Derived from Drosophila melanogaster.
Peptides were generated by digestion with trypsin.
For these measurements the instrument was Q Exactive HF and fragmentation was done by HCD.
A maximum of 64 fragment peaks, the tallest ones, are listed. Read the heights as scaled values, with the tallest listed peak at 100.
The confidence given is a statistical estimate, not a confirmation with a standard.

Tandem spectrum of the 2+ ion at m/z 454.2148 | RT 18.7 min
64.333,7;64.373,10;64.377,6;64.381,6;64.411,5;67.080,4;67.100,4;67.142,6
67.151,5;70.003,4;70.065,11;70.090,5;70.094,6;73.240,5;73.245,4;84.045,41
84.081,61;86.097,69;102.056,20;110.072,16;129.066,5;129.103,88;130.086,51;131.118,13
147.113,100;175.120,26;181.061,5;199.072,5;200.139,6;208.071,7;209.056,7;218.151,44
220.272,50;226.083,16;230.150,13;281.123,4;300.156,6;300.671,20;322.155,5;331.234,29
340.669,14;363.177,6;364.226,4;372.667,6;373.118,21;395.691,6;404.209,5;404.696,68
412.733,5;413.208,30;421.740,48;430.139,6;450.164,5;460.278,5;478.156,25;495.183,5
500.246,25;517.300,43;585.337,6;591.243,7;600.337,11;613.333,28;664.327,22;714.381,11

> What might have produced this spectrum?
ENM(ox)GELAK
Posterior probability: 99%

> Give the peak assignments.
84.05 (imm. E-H2O) | 84.08 (imm. K-NH3) | 86.10 (imm. L/I) | 102.06 (a1) | 129.10 (y1-H2O) | 130.09 (y1-NH3) | 147.11 (y1) | 200.14 (y2-H2O) | 218.15 (y2) | 226.08 (b2-H2O) | 300.16 (int. GEL) | 331.23 (y3) | 373.12 (b3-H2O) | 430.14 (b4-H2O) | 460.28 (y4) | 517.30 (y5) | 600.34 (y6-CH4SO) | 714.38 (y7-CH4SO)

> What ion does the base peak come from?
Ion y1 is the peak at m/z 147.113: the last residue (K), charge 1+.